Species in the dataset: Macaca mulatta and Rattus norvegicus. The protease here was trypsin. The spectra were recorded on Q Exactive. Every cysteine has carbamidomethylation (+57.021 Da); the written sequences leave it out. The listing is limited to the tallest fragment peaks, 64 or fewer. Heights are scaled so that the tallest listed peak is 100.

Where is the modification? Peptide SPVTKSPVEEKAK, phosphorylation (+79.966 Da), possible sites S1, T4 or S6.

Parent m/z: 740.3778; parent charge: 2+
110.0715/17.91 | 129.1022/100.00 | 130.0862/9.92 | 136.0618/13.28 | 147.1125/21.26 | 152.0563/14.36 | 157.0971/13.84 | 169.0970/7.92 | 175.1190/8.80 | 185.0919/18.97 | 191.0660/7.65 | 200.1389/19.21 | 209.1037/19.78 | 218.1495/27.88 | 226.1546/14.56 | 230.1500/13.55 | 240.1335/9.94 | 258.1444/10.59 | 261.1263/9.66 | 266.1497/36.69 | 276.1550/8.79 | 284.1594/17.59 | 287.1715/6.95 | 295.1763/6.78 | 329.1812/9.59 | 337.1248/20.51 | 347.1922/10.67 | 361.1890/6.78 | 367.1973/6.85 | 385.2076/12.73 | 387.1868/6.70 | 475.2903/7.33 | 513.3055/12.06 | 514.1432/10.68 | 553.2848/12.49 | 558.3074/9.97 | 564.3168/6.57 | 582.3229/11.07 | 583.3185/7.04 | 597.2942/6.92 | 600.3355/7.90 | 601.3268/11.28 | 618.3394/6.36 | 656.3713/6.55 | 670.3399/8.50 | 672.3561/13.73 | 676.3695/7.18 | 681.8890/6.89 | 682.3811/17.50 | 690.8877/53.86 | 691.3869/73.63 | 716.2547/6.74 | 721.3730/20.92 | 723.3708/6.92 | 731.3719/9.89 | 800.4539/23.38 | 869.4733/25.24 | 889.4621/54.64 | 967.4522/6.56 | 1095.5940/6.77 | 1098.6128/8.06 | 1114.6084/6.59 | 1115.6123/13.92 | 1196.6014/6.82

It is on S6, making the peptide SPVTKS[+79.9663]PVEEKAK. b4 at 385.2076, b5 at 513.3055 and y8 at 967.4522: consistent with S6, not with T4. S6, not S1, is consistent with b2 at 185.0919, b3 at 284.1594 and b4 at 385.2076.

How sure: very strong
Fragment ions: 129.1022 y1-H2O, 130.0862 y1-NH3, 147.1125 y1, 157.0971 a2, 185.0919 b2, 200.1389 y2-H2O, 218.1495 y2, 266.1497 b3-H2O, 284.1594 b3, 329.1812 internal EKA, 367.1973 b4-H2O, 385.2076 b4, 387.1868 internal EEK, 475.2903 y4, 513.3055 b5, 582.3229 b6-H3PO4, 618.3394 b12-H3PO4²⁺, 691.3869 prec-H3PO4²⁺, 731.3719 prec-H2O²⁺, 800.4539 y7, 869.4733 y8-H3PO4, 967.4522 y8, 1098.6128 y10-H3PO4, 1196.6014 y10